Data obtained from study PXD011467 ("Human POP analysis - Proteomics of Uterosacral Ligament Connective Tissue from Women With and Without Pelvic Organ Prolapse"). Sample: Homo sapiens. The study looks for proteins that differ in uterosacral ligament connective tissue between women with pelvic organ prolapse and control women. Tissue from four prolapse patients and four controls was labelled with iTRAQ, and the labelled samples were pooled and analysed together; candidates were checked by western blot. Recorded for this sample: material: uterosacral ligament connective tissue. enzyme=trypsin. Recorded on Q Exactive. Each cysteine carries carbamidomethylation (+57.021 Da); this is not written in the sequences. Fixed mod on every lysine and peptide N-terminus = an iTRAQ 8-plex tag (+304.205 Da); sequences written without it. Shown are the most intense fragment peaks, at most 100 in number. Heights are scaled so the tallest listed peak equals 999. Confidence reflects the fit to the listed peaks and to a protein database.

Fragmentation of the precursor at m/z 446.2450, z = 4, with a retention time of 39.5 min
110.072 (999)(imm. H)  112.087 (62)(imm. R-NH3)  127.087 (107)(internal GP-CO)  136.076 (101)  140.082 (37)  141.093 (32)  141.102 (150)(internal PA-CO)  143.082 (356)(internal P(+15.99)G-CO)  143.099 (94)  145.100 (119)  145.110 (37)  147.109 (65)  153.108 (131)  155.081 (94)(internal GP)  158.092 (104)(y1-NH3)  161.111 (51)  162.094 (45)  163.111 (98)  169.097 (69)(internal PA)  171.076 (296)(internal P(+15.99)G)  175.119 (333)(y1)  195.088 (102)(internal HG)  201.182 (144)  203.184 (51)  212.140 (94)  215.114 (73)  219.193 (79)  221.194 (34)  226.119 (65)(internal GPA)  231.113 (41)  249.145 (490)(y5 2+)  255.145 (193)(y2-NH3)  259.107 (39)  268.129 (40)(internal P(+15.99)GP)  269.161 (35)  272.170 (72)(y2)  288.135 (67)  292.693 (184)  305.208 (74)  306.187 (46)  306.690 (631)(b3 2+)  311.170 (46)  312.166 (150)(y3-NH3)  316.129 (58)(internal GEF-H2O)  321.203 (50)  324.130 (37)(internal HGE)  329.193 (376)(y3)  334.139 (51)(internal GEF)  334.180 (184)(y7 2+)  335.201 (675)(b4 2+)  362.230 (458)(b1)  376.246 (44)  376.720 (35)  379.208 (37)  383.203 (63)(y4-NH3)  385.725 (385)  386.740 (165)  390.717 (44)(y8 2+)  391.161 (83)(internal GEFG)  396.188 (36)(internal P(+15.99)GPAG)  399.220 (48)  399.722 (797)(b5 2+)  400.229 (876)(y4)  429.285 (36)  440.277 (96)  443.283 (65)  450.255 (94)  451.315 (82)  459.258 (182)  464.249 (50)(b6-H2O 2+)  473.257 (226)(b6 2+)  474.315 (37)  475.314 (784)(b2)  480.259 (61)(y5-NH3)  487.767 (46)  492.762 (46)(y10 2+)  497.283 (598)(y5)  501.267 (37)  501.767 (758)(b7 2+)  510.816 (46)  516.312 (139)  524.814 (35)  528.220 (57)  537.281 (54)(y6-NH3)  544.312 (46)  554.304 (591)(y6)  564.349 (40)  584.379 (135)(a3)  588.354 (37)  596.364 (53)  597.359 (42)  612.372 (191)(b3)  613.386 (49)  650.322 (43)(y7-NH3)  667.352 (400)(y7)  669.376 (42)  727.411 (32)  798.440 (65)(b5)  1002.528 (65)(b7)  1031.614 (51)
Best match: GLHGEFGLP(+15.99)GPAGPR (0.90)
Modifications: oxidation on P9; Calculated monoisotopic mass: 1780.9527 Da; Error: -1.0 ppm; Bond coverage: 14 of 14; Protein: Collagen alpha-2(I) chain (COL1A2, P08123); Residues: 574-588; Neutral mass: 1780.951 Da; Residues whose order the peaks leave open: none